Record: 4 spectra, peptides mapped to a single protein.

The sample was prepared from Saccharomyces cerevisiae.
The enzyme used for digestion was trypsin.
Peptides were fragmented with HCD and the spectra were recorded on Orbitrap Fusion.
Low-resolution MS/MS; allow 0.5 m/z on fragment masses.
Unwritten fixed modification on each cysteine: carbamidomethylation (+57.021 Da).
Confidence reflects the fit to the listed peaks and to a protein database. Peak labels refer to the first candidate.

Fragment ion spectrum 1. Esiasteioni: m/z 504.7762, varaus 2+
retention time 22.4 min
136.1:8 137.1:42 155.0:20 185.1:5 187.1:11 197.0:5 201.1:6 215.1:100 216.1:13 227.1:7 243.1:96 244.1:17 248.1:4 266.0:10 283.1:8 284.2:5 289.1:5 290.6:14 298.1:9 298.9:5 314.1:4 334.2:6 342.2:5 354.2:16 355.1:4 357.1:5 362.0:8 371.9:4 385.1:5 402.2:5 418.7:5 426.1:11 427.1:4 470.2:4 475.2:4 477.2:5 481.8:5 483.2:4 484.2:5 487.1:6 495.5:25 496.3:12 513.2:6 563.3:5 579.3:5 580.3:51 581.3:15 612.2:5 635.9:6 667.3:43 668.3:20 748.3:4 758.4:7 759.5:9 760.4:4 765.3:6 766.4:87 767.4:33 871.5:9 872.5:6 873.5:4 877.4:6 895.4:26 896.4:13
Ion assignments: 155.0 [y1], 283.1 [y2], 354.2 [y3], 483.2 [y4], 580.3 [y5], 290.6 [y5^2], 667.3 [y6], 334.2 [y6^2], 766.4 [y7], 895.4 [y8], 243.1 [b2], 342.2 [b3], 137.1 [y1-H2O], 266.0 [y2-NH3], 563.3 [y5-NH3], 748.3 [y7-H2O], 877.4 [y8-H2O], 215.1 [a2], 314.1 [a3], 355.1 [y3+i], 581.3 [y5+i], 668.3 [y6+i], 767.4 [y7+i], 896.4 [y8+i]
Peptide: IEVSPEAQK(+8.01)
Reliability: almost certain

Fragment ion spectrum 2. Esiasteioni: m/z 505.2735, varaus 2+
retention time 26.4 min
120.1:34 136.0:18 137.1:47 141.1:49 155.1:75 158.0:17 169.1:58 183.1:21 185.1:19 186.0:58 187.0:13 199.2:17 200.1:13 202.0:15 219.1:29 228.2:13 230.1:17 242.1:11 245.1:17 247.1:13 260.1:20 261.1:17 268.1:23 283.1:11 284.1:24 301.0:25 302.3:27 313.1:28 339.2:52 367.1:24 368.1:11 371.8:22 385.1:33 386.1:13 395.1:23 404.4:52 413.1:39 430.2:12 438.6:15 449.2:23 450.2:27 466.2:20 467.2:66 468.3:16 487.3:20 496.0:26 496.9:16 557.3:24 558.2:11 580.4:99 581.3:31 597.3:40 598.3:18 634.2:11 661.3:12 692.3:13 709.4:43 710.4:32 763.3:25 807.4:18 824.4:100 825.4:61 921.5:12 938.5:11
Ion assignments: 155.1 [y1], 268.1 [y2], 339.2 [y3], 467.2 [y4], 580.4 [y5], 709.4 [y6], 824.4 [y7], 938.5 [y8], 186.0 [b2], 301.0 [b3], 430.2 [b4], 137.1 [y1-H2O], 450.2 [y4-NH3], 807.4 [y7-NH3], 169.1 [b2-NH3], 283.1 [b3-H2O], 284.1 [b3-NH3], 158.0 [a2], 413.1 [b4-NH3 or y7^2], 468.3 [y4+i], 581.3 [y5+i], 825.4 [y7+i]
Peptide: ANDEIQAIK(+8.01)
Reliability: almost certain

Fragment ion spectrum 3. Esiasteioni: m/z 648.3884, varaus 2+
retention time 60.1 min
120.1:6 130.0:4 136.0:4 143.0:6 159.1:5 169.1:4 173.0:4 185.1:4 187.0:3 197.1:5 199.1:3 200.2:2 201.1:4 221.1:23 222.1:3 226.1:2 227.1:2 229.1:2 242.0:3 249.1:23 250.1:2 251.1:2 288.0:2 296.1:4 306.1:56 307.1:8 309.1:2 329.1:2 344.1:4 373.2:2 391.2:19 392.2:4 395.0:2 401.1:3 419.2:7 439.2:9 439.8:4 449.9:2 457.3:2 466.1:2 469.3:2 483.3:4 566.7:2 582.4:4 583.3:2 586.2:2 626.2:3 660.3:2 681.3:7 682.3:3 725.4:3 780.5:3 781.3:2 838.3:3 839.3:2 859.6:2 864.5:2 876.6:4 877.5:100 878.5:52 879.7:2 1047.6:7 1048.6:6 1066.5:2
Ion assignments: 185.1 [y1], 483.3 [y4], 582.4 [y5], 681.3 [y6], 780.5 [y7], 877.5 [y8], 439.2 [y8^2], 1047.6 [y10], 249.1 [b2], 306.1 [b3], 419.2 [b4], 466.1 [y4-NH3], 401.1 [b4-H2O], 221.1 [a2], 391.2 [a4], 120.1 [immonium F], 583.3 [y5+i], 682.3 [y6+i], 781.3 [y7+i], 878.5 [y8+i], 1048.6 [y10+i]
Peptide: TFGIPVVVAINR(+10.01)
Reliability: almost certain

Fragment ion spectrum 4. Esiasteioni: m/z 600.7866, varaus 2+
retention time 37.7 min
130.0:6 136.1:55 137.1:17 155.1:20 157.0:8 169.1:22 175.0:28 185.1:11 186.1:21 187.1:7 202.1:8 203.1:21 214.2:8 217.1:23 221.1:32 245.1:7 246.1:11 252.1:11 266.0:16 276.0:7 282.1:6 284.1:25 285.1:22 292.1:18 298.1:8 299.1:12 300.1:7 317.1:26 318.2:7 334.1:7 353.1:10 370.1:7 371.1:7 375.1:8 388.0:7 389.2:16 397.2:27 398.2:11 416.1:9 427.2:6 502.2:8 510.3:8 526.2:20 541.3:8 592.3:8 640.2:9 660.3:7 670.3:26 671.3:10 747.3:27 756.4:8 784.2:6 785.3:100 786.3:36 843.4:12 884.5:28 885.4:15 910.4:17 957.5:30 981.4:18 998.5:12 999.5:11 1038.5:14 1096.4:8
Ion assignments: 155.1 [y1], 284.1 [y2], 397.2 [y3], 510.3 [y4], 670.3 [y5], 785.3 [y6], 884.5 [y7], 998.5 [y8], 203.1 [b2], 317.1 [b3], 416.1 [b4], 185.1 [b2-H2O], 299.1 [b3-H2O], 175.0 [a2], 388.0 [a4], 671.3 [y5+i], 786.3 [y6+i], 885.4 [y7+i]
Peptide: DSNVDCIIEK(+8.01)
Reliability: almost certain

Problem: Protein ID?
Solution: C-1-tetrahydrofolate synthase, mitochondrial (MIS1, P09440).

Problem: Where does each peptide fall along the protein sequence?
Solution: ANDEIQAIK (51-59), DSNVDCIIEK (93-102), TFGIPVVVAINR (788-799), IEVSPEAQK (880-888).

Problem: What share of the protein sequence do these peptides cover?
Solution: The protein has 975 residues and they cover 40 of them (4%).